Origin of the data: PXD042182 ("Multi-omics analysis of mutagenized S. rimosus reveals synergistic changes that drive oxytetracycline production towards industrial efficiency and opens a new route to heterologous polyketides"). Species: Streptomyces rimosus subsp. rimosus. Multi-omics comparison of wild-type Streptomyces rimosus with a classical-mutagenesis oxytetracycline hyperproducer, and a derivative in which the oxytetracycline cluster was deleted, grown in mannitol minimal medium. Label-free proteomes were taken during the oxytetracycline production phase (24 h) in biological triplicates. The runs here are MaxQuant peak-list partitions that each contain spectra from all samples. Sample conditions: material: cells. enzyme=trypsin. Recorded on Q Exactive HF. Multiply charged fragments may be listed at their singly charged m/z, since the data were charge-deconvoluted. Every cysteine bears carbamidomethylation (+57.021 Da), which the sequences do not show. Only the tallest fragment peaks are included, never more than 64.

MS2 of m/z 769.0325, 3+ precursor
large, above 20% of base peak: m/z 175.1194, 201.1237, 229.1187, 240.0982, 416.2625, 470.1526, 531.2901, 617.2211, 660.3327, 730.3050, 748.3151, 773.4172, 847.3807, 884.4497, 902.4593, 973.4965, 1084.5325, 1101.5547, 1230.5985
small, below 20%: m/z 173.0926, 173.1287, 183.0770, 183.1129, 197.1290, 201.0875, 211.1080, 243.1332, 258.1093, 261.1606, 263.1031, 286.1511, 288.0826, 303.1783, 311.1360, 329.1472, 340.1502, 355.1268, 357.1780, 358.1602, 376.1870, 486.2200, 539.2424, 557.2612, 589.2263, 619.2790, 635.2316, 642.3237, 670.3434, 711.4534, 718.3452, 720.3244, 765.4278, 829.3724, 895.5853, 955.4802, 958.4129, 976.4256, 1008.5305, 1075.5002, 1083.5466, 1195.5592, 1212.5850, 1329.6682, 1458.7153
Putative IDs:
- EAGDDFLVEVEQAELEDLQR (prob. 0.99)
Mods: none | Chemical formula: C98H153N25O39 | Calculated mass: 2304.0758 Da | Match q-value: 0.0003 | Protein: Uncharacterized protein (SRIMR7_09925, A0ABY3YWM9) | Organism: Streptomyces rimosus | Neutral mass: 2304.076 Da
Peak annotations: 773.4172 -> y6, 973.4965 -> y8, 902.4593 -> y7, 660.3327 -> y5, 531.2901 -> y4, 416.2625 -> y3, 470.1526 -> b5-H2O, 1101.5547 -> y9, 1230.5985 -> y10, 617.2211 -> b6-H2O, 229.1187 -> VE internal, 1084.5325 -> y9-NH3, 175.1194 -> y1, 201.1237 -> VE-CO internal, 730.3050 -> b7-H2O, 748.3151 -> b7, 884.4497 -> y7-H2O, 240.0982 -> b3-H2O, 847.3807 -> b8, 303.1783 -> y2, 201.0875 -> b2, 829.3724 -> b8-H2O, 976.4256 -> b9, 288.0826 -> GDD internal, 258.1093 -> b3, 1083.5466 -> y9-H2O, 173.0926 -> a2, 358.1602 -> EVE internal, 1458.7153 -> y12, 1075.5002 -> b10, 1329.6682 -> y11, 1212.5850 -> y10-H2O, 635.2316 -> b6, 357.1780 -> VEQ internal, 376.1870 -> DFL internal, 355.1268 -> b4-H2O, 311.1360 -> EQA-H2O internal, 183.0770 -> b2-H2O, 486.2200 -> EVEQ internal, 958.4129 -> b9-H2O, 340.1502 -> EVE-H2O internal, 329.1472 -> EQA internal, 955.4802 -> y8-H2O, 720.3244 -> a7, 642.3237 -> y5-H2O, 211.1080 -> VE-H2O internal, 286.1511 -> y2-NH3, 243.1332 -> EL internal, 263.1031 -> DF internal, 261.1606 -> FL internal